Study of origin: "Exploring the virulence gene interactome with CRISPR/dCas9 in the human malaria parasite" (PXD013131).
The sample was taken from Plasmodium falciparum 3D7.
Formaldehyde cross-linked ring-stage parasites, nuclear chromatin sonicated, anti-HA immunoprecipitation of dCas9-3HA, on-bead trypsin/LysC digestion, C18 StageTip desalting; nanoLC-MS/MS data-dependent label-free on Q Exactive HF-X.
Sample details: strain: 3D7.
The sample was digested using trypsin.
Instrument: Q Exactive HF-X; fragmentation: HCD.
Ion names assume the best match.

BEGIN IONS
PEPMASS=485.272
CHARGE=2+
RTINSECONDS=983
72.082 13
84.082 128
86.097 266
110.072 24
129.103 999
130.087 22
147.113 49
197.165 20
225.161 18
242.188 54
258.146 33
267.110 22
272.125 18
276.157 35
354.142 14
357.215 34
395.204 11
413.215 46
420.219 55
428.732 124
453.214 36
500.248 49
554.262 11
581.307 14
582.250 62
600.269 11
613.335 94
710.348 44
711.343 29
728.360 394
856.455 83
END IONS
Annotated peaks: 84.082 (imm(K-NH3)), 86.097 (imm(L/I)), 110.072 (imm(H)), 129.103 (y1-H2O), 130.087 (y1-NH3), 147.113 (y1), 225.161 (b2-NH3), 242.188 (b2), 258.146 (y2-H2O), 267.110 (internal HE), 276.157 (y2), 354.142 (internal SHE), 357.215 (b3), 395.204 (y3-H2O), 413.215 (y3), 420.219 (y7-NH3^2), 428.732 (y7^2), 453.214 (internal DLSH), 500.248 (y4), 613.335 (y5), 710.348 (y6-H2O), 728.360 (y6), 856.455 (y7)
Matches: {"IKDLSHEK": 0.99}
Calculated monoisotopic mass: 968.5291 Da; Organism: Plasmodium falciparum